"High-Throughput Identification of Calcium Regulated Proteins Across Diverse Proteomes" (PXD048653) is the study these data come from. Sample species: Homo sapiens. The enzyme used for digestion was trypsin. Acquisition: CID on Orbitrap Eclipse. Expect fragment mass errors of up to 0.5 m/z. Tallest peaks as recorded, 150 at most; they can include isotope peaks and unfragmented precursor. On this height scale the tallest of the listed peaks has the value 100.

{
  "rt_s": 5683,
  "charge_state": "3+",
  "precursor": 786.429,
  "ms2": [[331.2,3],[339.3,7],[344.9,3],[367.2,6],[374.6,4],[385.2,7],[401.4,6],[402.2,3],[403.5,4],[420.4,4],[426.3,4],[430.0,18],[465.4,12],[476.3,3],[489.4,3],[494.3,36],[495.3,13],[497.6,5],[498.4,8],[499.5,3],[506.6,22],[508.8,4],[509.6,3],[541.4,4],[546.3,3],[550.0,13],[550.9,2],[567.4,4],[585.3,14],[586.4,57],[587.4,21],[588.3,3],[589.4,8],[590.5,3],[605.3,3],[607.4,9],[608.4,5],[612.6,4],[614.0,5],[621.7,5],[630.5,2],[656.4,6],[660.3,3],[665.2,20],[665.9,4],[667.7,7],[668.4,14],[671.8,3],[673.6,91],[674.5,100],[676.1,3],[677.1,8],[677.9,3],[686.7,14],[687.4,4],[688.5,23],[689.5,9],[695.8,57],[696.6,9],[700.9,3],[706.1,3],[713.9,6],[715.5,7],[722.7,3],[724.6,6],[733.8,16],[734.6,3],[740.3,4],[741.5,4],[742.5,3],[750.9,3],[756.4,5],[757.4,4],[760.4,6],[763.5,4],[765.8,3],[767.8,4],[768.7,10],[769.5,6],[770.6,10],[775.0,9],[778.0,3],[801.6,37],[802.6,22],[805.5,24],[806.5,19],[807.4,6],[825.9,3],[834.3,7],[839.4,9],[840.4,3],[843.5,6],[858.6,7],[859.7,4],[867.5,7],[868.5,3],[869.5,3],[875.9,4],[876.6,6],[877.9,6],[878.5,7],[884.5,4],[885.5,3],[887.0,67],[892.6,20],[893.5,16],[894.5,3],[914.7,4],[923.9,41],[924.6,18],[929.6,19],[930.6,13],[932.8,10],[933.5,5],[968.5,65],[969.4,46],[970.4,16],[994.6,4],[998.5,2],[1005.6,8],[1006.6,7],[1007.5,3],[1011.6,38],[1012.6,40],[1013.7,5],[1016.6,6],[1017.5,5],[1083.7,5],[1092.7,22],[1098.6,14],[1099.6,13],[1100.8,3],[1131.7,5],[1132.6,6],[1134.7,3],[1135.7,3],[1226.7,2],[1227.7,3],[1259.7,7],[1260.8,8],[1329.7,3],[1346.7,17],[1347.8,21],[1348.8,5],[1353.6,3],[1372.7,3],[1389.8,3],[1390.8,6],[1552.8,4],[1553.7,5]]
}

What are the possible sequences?
(tmtpro)-GLNVIGASDQSPLQSPSNLR [very high, 99%]

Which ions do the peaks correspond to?
430.0 is b6++, 465.4 is b7++, 489.4 is y4, 506.6 is y9++, 550.0 is y10++, 586.4 is y5, 587.4 is y5 isotope, 589.4 is b3, 590.5 is b3 isotope, 665.2 is b11-H2O++, 673.6 is y6 or b11++, 688.5 is b4, 689.5 is b4 isotope, 801.6 is b5 or y7, 858.6 is b6, 859.7 is b6 isotope, 887.0 is b15++, 929.6 is b7, 930.6 is b7 isotope, 1011.6 is y9, 1016.6 is b8, 1098.6 is y10, 1131.7 is b9, 1226.7 is y11, 1259.7 is b10, 1346.7 is b11

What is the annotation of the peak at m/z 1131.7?
Ion: b9. m/z: 1131.7. Corresponds to the first 9 residues (GLNVIGASD), charge 1+.